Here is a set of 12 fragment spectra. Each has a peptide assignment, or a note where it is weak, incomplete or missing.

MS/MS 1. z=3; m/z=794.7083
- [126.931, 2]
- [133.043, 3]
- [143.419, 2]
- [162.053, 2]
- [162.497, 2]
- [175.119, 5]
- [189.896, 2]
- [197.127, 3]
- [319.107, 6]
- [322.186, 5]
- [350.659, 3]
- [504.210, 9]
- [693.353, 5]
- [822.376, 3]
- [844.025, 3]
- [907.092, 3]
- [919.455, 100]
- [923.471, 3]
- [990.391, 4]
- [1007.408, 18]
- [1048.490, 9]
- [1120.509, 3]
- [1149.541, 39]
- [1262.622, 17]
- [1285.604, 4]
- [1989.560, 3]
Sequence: TGC[Carbamidomethyl]MQLMNAIITEPEELEFR (prob. 90%)
Peak assignments: 175.12 = y1 +R, 322.19 = y2 +F, 693.35 = y5 +ELE, 919.46 = y7 +PE, 1048.49 = y8 +E, 1149.54 = y9 +T, 1262.62 = y10 +I, 319.11 = b3 +TGC[Carbamidomethyl], 1007.41 = b9, 990.39 = b9-NH3, 133.04 = immonium C(cam)

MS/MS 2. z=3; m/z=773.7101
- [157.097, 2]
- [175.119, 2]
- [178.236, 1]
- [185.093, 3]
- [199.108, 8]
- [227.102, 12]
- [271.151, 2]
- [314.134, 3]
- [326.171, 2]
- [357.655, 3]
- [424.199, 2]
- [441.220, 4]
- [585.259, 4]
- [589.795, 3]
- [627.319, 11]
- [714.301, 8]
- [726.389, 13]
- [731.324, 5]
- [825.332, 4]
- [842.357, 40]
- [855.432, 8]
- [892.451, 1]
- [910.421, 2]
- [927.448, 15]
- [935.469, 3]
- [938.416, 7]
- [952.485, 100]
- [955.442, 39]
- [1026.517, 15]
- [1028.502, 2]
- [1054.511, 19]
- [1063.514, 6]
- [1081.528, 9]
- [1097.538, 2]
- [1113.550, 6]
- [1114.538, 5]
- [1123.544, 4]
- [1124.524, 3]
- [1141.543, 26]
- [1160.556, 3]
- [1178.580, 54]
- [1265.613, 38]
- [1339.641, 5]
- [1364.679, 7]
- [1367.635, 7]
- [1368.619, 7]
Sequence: NRGPC[Carbamidomethyl]EQLVSPEPEVSVHER (prob. 99%)
Peak assignments: 175.12 = y1 +R, 441.22 = y3 +HE, 627.32 = y5 +SV, 726.39 = y6 +V, 855.43 = y7 +E, 952.49 = y8 +P, 1081.53 = y9 +E, 1178.58 = y10 +P, 589.80 = y10^2, 1265.61 = y11 +S, 1364.68 = y12 +V, 271.15 = b2 +NR, 585.26 = b5 +GPC[Carbamidomethyl], 714.30 = b6 +E, 357.66 = b6^2, 842.36 = b7 +Q, 955.44 = b8 +L, 1054.51 = b9 +V, 1141.54 = b10 +S, 1367.64 = b12 +PE, 424.20 = y3-NH3, 1063.51 = y9-H2O, 825.33 = b7-NH3, 938.42 = b8-NH3, 1124.52 = b10-NH3, 927.45 = a8, 1026.52 = a9, 1113.55 = a10, 1339.64 = a12, 157.10 = internal-SP-CO, 185.09 = internal-SP, 199.11 = internal-PE-CO, 227.10 = internal-PE, 314.13 = internal-SPE, 326.17 = internal-PEV

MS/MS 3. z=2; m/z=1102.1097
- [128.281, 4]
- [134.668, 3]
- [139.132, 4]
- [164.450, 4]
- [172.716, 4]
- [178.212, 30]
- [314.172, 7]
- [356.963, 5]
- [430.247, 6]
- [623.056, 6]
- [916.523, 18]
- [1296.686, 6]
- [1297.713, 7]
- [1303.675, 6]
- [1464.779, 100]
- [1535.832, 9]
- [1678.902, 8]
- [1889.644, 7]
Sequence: LEALVAAAPAPAPDYPLLPASR (prob. 90%)
Peak assignments: 430.25 = y4, 916.52 = y8, 1296.69 = y12, 1464.78 = y14 +PA, 1535.83 = y15 +A, 314.17 = b3 +LEA

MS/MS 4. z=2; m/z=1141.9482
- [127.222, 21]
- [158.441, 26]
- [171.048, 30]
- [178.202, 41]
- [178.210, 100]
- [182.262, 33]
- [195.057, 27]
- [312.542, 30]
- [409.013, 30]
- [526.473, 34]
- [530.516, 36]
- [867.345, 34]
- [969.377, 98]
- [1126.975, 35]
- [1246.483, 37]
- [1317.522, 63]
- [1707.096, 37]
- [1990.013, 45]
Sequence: SWM[Oxidation]SANSWANYGQEC[Carbamidomethyl]TSC[Carbamidomethyl]K (prob. 60%)
Peak assignments: 969.38 = y8, 1246.48 = y10 +NY, 1317.52 = y11 +A

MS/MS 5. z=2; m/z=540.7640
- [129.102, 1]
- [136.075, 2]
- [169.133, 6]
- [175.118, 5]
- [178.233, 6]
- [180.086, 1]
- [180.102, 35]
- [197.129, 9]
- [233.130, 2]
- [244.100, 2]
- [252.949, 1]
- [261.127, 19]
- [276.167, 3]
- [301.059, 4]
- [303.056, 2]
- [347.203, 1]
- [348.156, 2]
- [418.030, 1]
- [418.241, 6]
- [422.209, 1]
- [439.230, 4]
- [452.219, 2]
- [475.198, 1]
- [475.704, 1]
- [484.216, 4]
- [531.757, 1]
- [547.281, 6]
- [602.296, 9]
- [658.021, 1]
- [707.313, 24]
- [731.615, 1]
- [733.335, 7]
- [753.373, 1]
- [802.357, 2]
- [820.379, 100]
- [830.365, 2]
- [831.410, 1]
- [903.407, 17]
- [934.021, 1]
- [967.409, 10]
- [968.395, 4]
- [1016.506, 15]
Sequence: LM[Oxidation]LC[Carbamidomethyl]EATAR (prob. 99%)
Peak assignments: 175.12 = y1 +R, 347.20 = y3 +TA, 418.24 = y4 +A, 547.28 = y5 +E, 707.31 = y6 +C[Carbamidomethyl], 484.22 = y8^2 +M[Oxidation]L, 261.13 = b2 +LM[Oxidation], 452.22 = y8-CH4SO^2, 475.70 = y8-NH3^2, 197.13 = b2-CH4SO, 233.13 = a2, 531.76 = precursor-H2O^2

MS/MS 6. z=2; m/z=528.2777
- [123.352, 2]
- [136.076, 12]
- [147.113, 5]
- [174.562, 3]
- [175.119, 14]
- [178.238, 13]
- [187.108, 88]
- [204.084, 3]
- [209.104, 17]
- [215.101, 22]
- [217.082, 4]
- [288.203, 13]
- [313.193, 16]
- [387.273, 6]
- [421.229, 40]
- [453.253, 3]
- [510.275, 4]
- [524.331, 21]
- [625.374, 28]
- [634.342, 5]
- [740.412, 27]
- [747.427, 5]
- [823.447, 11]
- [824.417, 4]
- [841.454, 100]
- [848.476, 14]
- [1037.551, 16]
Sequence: DVTDTHVIR (prob. 99%)
Peak assignments: 175.12 = y1 +R, 288.20 = y2 +I, 387.27 = y3 +V, 524.33 = y4 +H, 625.37 = y5 +T, 313.19 = y5^2, 740.41 = y6 +D, 841.45 = y7 +T, 421.23 = y7^2, 215.10 = b2 +DV, 823.45 = y7-H2O, 187.11 = a2, 217.08 = internal-TD

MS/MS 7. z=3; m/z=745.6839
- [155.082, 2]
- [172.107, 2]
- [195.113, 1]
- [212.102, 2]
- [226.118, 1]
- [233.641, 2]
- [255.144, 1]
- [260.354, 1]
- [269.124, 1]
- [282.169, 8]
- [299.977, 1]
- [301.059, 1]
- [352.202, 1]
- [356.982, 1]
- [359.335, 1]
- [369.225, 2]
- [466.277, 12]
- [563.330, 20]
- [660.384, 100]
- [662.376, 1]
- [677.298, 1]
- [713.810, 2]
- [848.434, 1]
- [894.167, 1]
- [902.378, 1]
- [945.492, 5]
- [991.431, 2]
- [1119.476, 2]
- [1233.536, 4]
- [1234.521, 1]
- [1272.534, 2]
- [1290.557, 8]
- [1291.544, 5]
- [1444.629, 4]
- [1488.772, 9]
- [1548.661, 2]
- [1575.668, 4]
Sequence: ENAPQHGEGAGAGGGPGMPPPPPR (prob. 90%)
Peak assignments: 369.23 = y3 +PPR, 466.28 = y4 +P, 233.64 = y4^2, 563.33 = y5 +P, 282.17 = y5^2, 660.38 = y6 +P, 848.43 = y8 +GM, 945.49 = y9 +P, 677.30 = b6, 991.43 = b10, 1119.48 = b12 +GA, 1233.54 = b14 +GG, 1290.56 = b15 +G, 1444.63 = b17 +PG, 1575.67 = b18 +M, 255.14 = y2-NH3, 352.20 = y3-NH3, 902.38 = b9-H2O, 1272.53 = b15-H2O, 713.81 = b17-H2O^2, 155.08 = internal-GP, 195.11 = internal-PP, 212.10 = internal-GGP, 226.12 = internal-PQ, 269.12 = internal-GGGP

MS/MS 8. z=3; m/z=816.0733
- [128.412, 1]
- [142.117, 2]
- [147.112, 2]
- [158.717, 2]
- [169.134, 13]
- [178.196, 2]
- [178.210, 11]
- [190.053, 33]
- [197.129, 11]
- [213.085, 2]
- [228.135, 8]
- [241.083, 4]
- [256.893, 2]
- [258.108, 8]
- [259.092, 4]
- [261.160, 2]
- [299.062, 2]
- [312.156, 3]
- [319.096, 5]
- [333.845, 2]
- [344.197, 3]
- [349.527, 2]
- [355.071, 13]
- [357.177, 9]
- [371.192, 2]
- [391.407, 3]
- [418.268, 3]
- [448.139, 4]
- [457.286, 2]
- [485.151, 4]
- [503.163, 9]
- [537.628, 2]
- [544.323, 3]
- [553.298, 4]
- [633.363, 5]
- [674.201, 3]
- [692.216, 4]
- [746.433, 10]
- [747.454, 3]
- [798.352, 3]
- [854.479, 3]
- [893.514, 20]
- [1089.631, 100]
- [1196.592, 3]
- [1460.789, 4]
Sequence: [Acetyl]-M[Oxidation]EEEDPVVQEIPVFLSQSLAK (prob. 99%)
Peak assignments: 147.11 = y1 +K, 418.27 = y4 +SLA, 633.36 = y6 +SQ, 746.43 = y7 +L, 893.51 = y8 +F, 1089.63 = y10 +PV, 190.05 = b1 +[Acetyl]-M[Oxidation], 319.10 = b2 +E, 448.14 = b3 +E, 692.22 = b5 +ED, 674.20 = b5-H2O, 169.13 = internal-PV-CO, 197.13 = internal-PV, 213.09 = internal-DP, 228.14 = internal-VQ, 241.08 = internal-EE-H2O, 258.11 = internal-QE, 259.09 = internal-EE, 261.16 = internal-FL, 312.16 = internal-DPV, 344.20 = internal-PVF, 357.18 = internal-VQE, 371.19 = internal-QEI, 503.16 = internal-EEED, 553.30 = internal-PVVQE

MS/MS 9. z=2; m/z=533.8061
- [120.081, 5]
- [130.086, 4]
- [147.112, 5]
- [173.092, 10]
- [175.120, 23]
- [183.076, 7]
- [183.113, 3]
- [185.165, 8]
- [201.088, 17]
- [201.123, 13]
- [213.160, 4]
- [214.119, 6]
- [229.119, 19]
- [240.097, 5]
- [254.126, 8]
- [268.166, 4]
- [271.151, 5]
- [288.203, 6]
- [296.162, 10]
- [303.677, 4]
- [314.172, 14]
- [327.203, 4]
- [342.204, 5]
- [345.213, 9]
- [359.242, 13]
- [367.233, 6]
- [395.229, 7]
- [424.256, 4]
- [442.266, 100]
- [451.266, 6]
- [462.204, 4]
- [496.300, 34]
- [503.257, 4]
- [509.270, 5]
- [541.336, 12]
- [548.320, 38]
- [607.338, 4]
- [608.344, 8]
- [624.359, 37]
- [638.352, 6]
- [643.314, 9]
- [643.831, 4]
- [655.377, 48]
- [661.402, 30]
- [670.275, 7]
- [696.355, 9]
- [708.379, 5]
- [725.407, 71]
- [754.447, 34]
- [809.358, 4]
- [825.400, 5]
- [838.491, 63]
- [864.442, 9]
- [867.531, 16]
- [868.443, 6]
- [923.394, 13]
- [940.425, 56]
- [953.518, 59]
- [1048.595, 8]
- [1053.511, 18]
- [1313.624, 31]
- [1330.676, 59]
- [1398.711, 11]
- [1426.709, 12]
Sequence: LDLTQHALR (prob. 99%)
Peak assignments: 175.12 = y1 +R, 288.20 = y2 +L, 359.24 = y3 +A, 496.30 = y4 +H, 624.36 = y5 +Q, 725.41 = y6 +T, 838.49 = y7 +L, 953.52 = y8 +D, 229.12 = b2 +LD, 342.20 = b3 +L, 607.34 = y5-NH3, 201.12 = a2

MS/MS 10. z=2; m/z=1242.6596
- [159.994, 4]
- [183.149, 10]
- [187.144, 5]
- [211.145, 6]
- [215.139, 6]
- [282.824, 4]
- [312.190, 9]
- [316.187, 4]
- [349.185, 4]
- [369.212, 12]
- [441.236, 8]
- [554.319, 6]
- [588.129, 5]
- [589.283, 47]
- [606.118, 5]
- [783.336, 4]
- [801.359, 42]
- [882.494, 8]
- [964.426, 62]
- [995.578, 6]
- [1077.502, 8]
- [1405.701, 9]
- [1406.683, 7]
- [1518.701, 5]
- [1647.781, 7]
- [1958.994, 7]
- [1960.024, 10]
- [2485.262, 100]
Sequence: TITPIPITEISQIIYPDPESEK (prob. 90%)
Peak assignments: 589.28 = y5, 801.36 = y7 +PD, 964.43 = y8 +Y, 1077.50 = y9 +I, 1405.70 = y12 +SQI, 1958.99 = y17, 215.14 = b2 +TI, 316.19 = b3 +T, 187.14 = a2, 183.15 = internal-PI-CO, 211.15 = internal-PI, 312.19 = internal-ITP, 441.24 = internal-PITE, 554.32 = internal-PITEI

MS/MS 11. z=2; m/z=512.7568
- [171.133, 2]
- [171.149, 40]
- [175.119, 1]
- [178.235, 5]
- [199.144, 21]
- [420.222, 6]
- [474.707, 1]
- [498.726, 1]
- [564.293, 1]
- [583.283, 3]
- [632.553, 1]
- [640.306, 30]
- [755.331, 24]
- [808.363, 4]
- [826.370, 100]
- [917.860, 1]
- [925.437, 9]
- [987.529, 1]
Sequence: VVADGYSASR (prob. 99%)
Peak assignments: 175.12 = y1 +R, 420.22 = y4 +SAS, 583.28 = y5 +Y, 640.31 = y6 +G, 755.33 = y7 +D, 826.37 = y8 +A, 925.44 = y9 +V, 199.14 = b2 +VV, 808.36 = y8-H2O, 171.15 = a2

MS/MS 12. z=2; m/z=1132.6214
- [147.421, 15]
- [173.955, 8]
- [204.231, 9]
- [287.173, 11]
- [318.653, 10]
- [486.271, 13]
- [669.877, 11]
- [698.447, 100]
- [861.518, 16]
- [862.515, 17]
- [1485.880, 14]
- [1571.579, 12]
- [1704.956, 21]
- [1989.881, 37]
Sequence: FLAGATAGAMAQTVIYPLEVLK (prob. 60%)
Peak assignments: 698.45 = y6, 861.52 = y7 +Y, 862.52 = y7 M+1

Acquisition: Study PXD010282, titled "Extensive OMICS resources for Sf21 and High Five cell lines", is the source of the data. Organisms in this study: Spodoptera frugiperda and Trichoplusia ni. The peptides result from digestion with trypsin. Peaks come from MaxQuant's processed lists, in which most multiply charged fragments are given as 1+.